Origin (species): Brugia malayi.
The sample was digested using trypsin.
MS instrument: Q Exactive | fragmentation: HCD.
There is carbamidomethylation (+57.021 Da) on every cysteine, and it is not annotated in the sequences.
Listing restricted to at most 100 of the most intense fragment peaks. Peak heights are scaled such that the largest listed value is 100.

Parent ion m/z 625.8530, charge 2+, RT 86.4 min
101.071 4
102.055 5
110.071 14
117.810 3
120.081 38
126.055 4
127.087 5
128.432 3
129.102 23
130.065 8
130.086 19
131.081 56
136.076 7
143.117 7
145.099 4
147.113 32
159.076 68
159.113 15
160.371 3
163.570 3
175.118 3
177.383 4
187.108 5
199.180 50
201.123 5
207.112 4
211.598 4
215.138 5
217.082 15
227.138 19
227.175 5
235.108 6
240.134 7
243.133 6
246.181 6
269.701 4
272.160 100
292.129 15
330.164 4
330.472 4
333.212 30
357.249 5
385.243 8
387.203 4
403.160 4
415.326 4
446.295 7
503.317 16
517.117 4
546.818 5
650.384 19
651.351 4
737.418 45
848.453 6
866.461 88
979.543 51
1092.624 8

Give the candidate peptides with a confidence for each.
SALIESFGLSVK 99%

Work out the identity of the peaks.
102.055 is immonium E; 120.081 is immonium F; 129.102 is y(1)-H2O; 130.086 is y(1)-NH3; 131.081 is a(2); 147.113 is y(1); 159.076 is b(2); 159.113 is internal SV-CO; 187.108 is internal SV; 199.180 is internal LI-CO; 201.123 is internal LS; 207.112 is internal SF-CO; 215.138 is internal IE-CO; 217.082 is internal ES; 227.175 is internal LI; 235.108 is internal SF; 243.133 is internal IE; 246.181 is y(2); 272.160 is b(3); 292.129 is internal SFG; 330.164 is internal IES; 333.212 is y(3); 357.249 is a(4); 385.243 is b(4); 446.295 is y(4); 503.317 is y(5); 546.818 is y(10)++; 650.384 is y(6); 737.418 is y(7); 848.453 is y(8)-H2O; 866.461 is y(8); 979.543 is y(9); 1092.624 is y(10)

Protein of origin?
Vitellogenin domain-containing protein (Bm14109, A0A4E9FEZ1), residues 2553 to 2564 (not unique: other genes encoding it, 1).